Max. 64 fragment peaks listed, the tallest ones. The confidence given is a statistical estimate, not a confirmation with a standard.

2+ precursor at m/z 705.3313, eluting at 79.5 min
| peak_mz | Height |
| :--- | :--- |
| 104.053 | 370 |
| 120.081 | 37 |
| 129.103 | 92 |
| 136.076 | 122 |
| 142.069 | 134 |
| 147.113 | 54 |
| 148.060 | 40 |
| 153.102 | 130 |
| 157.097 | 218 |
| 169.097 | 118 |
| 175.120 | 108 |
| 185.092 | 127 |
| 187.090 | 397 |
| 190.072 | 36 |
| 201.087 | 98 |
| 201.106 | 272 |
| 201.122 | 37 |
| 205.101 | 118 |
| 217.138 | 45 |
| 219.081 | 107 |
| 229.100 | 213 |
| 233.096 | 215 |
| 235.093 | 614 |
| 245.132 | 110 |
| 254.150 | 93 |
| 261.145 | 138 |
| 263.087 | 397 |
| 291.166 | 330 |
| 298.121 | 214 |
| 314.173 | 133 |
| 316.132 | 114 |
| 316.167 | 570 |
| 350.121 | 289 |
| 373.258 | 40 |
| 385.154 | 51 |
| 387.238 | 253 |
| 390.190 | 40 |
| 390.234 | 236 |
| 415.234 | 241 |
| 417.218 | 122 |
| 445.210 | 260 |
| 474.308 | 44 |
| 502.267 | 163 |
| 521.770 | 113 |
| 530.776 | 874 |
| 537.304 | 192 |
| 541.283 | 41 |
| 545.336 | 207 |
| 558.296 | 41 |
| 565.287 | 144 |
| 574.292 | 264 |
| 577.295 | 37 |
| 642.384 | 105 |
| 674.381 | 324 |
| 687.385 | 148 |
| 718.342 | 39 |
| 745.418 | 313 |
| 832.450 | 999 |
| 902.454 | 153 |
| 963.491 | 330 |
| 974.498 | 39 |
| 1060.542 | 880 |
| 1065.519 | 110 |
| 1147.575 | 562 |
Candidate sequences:
1. MMSPMSAEATVVR (confident, 99%)
Mass error: -2.3 ppm
Explained intensity: 61%
Cleavages seen: 9 of 12
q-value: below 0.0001
Protein: Lon protease (lon, P0A9M0)
Location: 280-292
Measured neutral mass: 1408.648 Da
Labelled peaks:
- 175.120: y(1) +R
- 373.258: y(3) +VV
- 545.336: y(5) +AT
- 674.381: y(6) +E
- 745.418: y(7) +A
- 832.450: y(8) +S
- 963.491: y(9) +M
- 1060.542: y(10) +P
- 530.776: y(10)^2
- 1147.575: y(11) +S
- 574.292: y(11)^2
- 263.087: b(2) +MM
- 350.121: b(3) +S
- 521.770: y(10)-H2O^2
- 565.287: y(11)-H2O^2
- 235.093: a(2)
- 157.097: internal-SP-CO
- 185.092: internal-SP
- 201.087: internal-AE
- 201.106: internal-PM-CO
- 201.122: internal-TV
- 219.081: internal-MS
- 229.100: internal-PM
- 298.121: internal-MSP-H2O
- 316.132: internal-MSP
- 104.053: imm(M)

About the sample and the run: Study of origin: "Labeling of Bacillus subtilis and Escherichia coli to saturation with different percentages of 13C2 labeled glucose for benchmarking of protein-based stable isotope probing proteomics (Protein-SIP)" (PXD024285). Species listed for the study: Escherichia coli and Bacillus subtilis subsp. subtilis 6051-HGW. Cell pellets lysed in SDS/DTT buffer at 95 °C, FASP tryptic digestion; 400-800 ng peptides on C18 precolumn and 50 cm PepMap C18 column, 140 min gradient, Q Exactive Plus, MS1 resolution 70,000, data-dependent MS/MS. Sample details: strain: K12; material: cells; medium: M9 minimal medium with glucose; treatment: glucose-2-13C labeling; dose: 0% 13C2 glucose (natural abundance). Digestion was done with trypsin. Fragmentation was carried out by HCD, with Q Exactive Plus as the instrument.